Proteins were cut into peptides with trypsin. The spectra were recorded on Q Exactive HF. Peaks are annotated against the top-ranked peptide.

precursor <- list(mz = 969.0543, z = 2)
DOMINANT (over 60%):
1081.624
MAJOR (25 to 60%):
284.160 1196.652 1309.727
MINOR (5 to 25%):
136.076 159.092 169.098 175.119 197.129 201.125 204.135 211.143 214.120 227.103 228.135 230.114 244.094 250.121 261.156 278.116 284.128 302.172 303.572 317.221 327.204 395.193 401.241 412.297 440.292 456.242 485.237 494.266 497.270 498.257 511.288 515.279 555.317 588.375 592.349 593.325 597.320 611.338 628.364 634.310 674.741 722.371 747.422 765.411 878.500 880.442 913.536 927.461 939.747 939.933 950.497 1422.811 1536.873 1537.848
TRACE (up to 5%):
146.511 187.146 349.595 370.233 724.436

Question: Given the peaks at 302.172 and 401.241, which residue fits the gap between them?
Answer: Observed 99.069, residue mass 99.068, matched to valine (V).

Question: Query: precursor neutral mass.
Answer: The m/z less the proton mass (1.00728), all multiplied by 2, is 1936.094 Da.

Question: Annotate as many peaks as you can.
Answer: internal-PA 169.098 | y2 204.135 | internal-VN 214.120 | internal-PE 227.103 | internal-NL 228.135 | b3-H2O 284.160 | b3 302.172 | y3 317.221 | internal-IVN 327.204 | internal-PAPE 395.193 | b4 401.241 | internal-NLLD 456.242 | b5-H2O 497.270 | b5-NH3 498.257 | b5 515.279 | y6 588.375 | internal-PEVSAL 597.320 | b6-NH3 611.338 | b6 628.364 | b7-NH3 724.436 | y9 913.536 | y11 1081.624 | y12 1196.652 | y13 1309.727 | y14 1422.811 | y15 1536.873

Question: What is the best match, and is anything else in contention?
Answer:
* STIVNLLDPAPEVSALIGK	near certain, 99%